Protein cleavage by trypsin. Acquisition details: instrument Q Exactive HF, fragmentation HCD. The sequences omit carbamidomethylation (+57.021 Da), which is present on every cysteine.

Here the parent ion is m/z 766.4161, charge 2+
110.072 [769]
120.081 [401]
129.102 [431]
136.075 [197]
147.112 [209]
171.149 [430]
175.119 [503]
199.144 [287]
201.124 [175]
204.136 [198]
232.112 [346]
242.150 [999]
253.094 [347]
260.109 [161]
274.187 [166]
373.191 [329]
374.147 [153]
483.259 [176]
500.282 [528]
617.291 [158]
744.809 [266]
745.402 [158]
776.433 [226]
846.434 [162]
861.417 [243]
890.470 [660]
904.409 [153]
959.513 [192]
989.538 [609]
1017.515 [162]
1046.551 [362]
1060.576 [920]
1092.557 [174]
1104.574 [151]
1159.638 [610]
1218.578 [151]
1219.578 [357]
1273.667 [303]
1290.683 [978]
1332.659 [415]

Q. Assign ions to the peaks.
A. 175.119 (y1) | 274.187 (y2) | 500.282 (y4) | 776.433 (y6) | 890.470 (y7) | 989.538 (y8) | 1060.576 (y9) | 1159.638 (y10) | 1290.683 (y11) | 242.150 (b2) | 373.191 (b3) | 483.259 (y4-NH3) | 1273.667 (y11-NH3) | 136.075 (imm Y)

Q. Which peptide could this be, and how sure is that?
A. IQMVAVNYIPEVR
Conf.: very strong
Other contenders: none
Further peaks fit a co-eluting peptide: CVNLSLQSIVEDR/2 at m/z 766.89, with 374.147 (b3) | 846.434 (y7) | 959.513 (y8) | 1046.551 (y9)